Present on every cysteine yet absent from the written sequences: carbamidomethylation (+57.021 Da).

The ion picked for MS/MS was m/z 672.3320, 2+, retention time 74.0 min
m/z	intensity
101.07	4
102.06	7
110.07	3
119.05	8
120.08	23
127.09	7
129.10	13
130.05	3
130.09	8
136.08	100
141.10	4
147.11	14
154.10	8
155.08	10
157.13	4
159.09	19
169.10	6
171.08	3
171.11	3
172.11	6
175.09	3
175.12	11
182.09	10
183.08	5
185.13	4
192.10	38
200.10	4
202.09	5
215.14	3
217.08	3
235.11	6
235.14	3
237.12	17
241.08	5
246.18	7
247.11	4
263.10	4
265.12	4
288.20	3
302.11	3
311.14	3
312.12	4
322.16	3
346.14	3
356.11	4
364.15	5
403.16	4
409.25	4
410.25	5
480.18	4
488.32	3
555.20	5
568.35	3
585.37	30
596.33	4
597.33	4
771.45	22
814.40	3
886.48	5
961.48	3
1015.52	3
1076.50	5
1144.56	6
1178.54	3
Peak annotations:
y5 585.37
y6 771.45
imm(W) 159.09
y1 175.12
b2-H2O 182.09
imm(E) 102.06
y9 1144.56
a2 172.11
b5-H2O 555.20
y7 886.48
b2-NH3 183.08
b3-NH3 312.12
b2 200.10
a1 101.07
y8 1015.52
y4 488.32
y5-NH3 568.35
b3-H2O 311.14
y2 288.20
Top candidate: QAEEDWPSLLR [secure, 99%]
Calculated monoisotopic mass: 1342.6517 Da; Precursor error: -1.7 ppm; Intensity explained: 28%; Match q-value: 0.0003; Species: Phaeodactylum tricornutum; Order not fixed by the main ion series: Q1-A2, S8-L9

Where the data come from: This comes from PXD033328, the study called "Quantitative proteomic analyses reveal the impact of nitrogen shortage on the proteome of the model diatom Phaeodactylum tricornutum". Source organism: Phaeodactylum tricornutum. Sample conditions: strain: Pt1 CCMP2561; material: cells; time: 7 days. Proteins were cut into peptides with trypsin. Instrument used: Q Exactive HF. Fragmentation used: HCD.